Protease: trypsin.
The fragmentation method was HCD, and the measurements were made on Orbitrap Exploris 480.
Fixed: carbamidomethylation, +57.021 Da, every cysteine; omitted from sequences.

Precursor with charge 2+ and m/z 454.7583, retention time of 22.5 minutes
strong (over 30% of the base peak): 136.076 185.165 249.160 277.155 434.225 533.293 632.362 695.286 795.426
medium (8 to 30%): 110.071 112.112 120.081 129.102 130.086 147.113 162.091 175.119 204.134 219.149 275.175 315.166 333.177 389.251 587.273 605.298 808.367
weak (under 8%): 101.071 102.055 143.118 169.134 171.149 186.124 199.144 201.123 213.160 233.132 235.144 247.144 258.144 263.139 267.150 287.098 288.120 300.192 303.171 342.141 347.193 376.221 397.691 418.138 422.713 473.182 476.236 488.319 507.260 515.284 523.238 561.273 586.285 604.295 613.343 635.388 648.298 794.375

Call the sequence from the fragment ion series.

The neutral mass is 907.502 Da for the 2+ precursor at m/z 454.7583.

Series: y; read from: C-terminus; start: water plus a proton (19.018):
y1 147.113: +128.095 = K
y2 204.134: +57.021 = G
y3 333.177: +129.043 = E
y4 434.225: +101.048 = T
y5 533.293: +99.068 = V
y6 632.362: +99.069 = V
y7 795.426: +163.064 = Y
MH+ - last y ion: 113.08 = L/I

b series (read from the N-terminus; start 1.007, a proton):
b2 277.155: +276.148 = a mass that would fit L/I + Y
b3 376.221: +99.066 = V

LYVVTEGK matches; calculated mass 907.501 Da. The mass differences alone cannot distinguish L from I.

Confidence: very strong, 99%
Peak identities:
y(1) 147.113
y(2) 204.134
y(3) 333.177
y(4) 434.225
y(5) 533.293
y(5)(2+) 267.150
y(6) 632.362
y(7) 795.426
b(2) 277.155
b(3) 376.221
y(1)-H2O 129.102
y(1)-NH3 130.086
y(2)-H2O 186.124
y(3)-H2O 315.166
y(5)-H2O 515.284
y(5)-H2O(2+) 258.144
a(2) 249.160
VV-CO internal 171.149
VV internal 199.144
VT internal 201.123
YV-CO internal 235.144
YV internal 263.139
TEG internal 288.120
VVT internal 300.192
imm E 102.055
imm Y 136.076